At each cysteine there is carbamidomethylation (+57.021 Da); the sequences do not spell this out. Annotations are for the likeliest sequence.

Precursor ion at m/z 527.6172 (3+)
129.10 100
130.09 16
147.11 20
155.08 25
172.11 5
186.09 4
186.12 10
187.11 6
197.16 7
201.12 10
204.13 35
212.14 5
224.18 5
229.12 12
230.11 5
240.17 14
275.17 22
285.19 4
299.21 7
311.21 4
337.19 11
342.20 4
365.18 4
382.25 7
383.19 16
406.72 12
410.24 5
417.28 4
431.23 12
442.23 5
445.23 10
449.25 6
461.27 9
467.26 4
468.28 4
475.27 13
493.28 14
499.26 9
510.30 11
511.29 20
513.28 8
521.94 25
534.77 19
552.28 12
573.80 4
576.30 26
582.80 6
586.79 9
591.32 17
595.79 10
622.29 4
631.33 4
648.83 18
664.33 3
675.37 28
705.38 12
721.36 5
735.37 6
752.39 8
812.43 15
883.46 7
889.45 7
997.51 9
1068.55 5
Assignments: y(1) +K = 147.11; y(2) +G = 204.13; y(3) +A = 275.17; y(5) +SV = 461.27; y(6) +D = 576.30; y(7) +V = 675.37; y(8) +H = 812.43; y(8)^2 = 406.72; y(9) +A = 883.46; y(9)^2 = 442.23; y(10) +N = 997.51; y(10)^2 = 499.26; y(11) +A = 1068.55; y(11)^2 = 534.77; y(12)^2 +L = 591.32; y(13)^2 +D = 648.83; y(14)^2 +L = 705.38; b(1) +[+43.0058]-K = 172.11; b(2) +L = 285.19; y(1)-H2O = 129.10; y(1)-NH3 = 130.09; y(2)-H2O = 186.12; y(2)-NH3 = 187.11; y(12)-NH3^2 = 582.80; b(3)-NH3 = 383.19; b(7)-NH3 = 752.39; b(8)-NH3 = 889.45; b(8)-NH3^2 = 445.23; b(10)-NH3^2 = 552.28; b(11)-NH3^2 = 595.79; precursor-NH3^3 = 521.94; internal-AN = 186.09; internal-LD-CO = 201.12; internal-LD = 229.12; internal-LDL = 342.20
Proposed sequence: [+43.0058]-KLDLANAHVDSVAGK
Reliability: 0.90
Error: -1.3 ppm; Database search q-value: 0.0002; Protein: Protein 4.1 homolog isoform X1 (LOC113494423, A0A7E5VJS5); Taxon: Trichoplusia ni; Observed mass: 1579.830 Da

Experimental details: The sample was obtained from Trichoplusia ni. Proteins were cut into peptides with trypsin. Spectra were recorded on Orbitrap Exploris 480 using HCD fragmentation.